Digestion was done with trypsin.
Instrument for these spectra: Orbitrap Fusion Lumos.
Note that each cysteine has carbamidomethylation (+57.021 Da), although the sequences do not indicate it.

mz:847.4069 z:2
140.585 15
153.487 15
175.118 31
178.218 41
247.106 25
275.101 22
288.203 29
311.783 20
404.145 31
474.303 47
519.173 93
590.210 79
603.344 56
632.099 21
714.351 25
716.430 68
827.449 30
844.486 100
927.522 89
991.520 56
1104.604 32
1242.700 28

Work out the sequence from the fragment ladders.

The precursor's neutral mass is 1692.799 Da, given m/z 847.4069 and charge 2+.

y ions in order from the C-terminus, measured from water plus a proton (19.018):
y1 175.118: +156.100 = R
y2 288.203: +113.085 = L/I
y4 474.303: +186.100 = possibly S + V
y5 603.344: +129.041 = E
y6 716.430: +113.086 = L/I
y7 844.486: +128.056 = Q
y8 991.520: +147.034 = M(+15.99)
y9 1104.604: +113.084 = L/I
Intact peptide (MH+) less the final y ion: 589.20 = a stretch that the mass alone does not identify

b series, reading in from the N-terminus, initial value a proton (1.007):
b ion 275.101: +274.094 = a stretch that the mass alone does not identify
b ion 404.145: +129.044 = E
b ion 519.173: +115.028 = D
b ion 590.210: +71.037 = A

Combined: (274.094 Da)EDALM[Oxidation]QLE(186.100 Da)LR. These steps give only the mass of each gap. Each L may be isoleucine.

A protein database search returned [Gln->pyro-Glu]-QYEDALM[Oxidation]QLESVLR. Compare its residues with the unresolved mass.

The gap of 274.094 is [Gln->pyro-Glu]-QY, calculated 274.095.
The gap of 186.100 is SV, calculated 186.100.
Peptide mass: 1692.803 Da (calculated).

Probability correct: 99%
Peak assignments:
  175.118 y1
  247.106 a2
  275.101 b2
  288.203 y2
  404.145 b3
  474.303 y4
  519.173 b4
  590.210 b5
  603.344 y5
  716.430 y6
  827.449 y7-NH3
  844.486 y7
  927.522 y8-CH4SO
  991.520 y8
  1104.604 y9